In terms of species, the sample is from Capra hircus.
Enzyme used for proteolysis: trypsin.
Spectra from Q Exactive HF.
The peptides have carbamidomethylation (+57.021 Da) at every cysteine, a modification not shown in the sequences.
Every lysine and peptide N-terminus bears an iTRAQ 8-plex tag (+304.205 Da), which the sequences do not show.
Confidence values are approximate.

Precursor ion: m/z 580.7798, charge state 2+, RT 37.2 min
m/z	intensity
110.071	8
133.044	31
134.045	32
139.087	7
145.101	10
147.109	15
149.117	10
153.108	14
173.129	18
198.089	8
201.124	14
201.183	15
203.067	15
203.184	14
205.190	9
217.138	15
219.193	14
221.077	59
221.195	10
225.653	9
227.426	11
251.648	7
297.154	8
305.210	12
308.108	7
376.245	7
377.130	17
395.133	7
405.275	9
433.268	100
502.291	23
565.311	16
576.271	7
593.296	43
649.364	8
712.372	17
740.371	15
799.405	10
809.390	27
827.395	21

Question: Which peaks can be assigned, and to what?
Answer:
134.05 → y(1) +D
221.08 → y(2) +S
433.27 → b(1) +Q
593.30 → b(2) +C
740.37 → b(3) +F
827.40 → b(4) +S
203.07 → y(2)-H2O
576.27 → b(2)-NH3
809.39 → b(4)-H2O
405.28 → a(1)
565.31 → a(2)
712.37 → a(3)
799.41 → a(4)
173.13 → int. SL-CO
201.12 → int. SL
308.11 → int. CF
133.04 → imm(C(cam))
305.21 → whole tag

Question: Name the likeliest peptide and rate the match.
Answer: QCFSLSD
Confidence in the match: confident, 98%

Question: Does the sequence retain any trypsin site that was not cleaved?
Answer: None were missed.

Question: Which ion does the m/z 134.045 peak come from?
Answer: The m/z 134.045 peak is y(1), meaning the last residue (D), charge 1+.

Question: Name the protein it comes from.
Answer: Fibroblast activation protein alpha (FAP, A0A8C2P1E3), residues 759 to 765.

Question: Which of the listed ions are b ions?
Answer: b1, b2, b3 and b4.